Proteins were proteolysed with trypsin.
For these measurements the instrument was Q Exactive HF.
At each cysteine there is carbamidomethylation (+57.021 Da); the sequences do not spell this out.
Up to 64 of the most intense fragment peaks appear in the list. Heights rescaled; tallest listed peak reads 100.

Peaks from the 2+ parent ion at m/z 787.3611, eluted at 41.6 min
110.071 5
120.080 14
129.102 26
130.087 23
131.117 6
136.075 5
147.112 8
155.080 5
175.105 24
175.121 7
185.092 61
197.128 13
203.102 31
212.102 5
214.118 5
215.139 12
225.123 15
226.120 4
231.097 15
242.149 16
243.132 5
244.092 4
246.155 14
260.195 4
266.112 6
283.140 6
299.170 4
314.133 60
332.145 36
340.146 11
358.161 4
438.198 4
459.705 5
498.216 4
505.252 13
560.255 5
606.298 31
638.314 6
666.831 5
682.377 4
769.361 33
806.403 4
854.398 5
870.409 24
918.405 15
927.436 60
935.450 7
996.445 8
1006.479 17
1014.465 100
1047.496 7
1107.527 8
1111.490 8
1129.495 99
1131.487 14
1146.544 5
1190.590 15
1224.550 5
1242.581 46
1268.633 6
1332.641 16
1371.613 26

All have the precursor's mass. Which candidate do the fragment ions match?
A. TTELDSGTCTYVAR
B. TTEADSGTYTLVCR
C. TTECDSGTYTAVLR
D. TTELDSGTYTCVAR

It's D: TTELDSGTYTCVAR. Matching b and y ions: 12 for A, 5 for B, 5 for C and 14 for D.

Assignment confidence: 0.99
Assignments: imm(Y) (136.075); a2 (175.105); y1 (175.121); b2-H2O (185.092); b2 (203.102); internal EL-CO (215.139); internal EL-H2O (225.123); internal TE (231.097); internal EL (243.132); y2 (246.155); b3-H2O (314.133); b3 (332.145); internal ELD-H2O (340.146); internal ELD (358.161); y4 (505.252); b5 (560.255); y5 (606.298); y6 (769.361); y7 (870.409); y8 (927.436); y9-H2O (996.445); y9 (1014.465); y10-H2O (1111.490); y10 (1129.495); y11-H2O (1224.550); y11 (1242.581); y12 (1371.613)
Probably co-isolated: LQGPATAEEVNGM(ox)LK (2+, m/z 787.40): y1 (147.112); b2 (242.149); y2 (260.195); b3 (299.170); y7 (806.403); y8 (935.450); y9 (1006.479); y10 (1107.527); y13 (1332.641)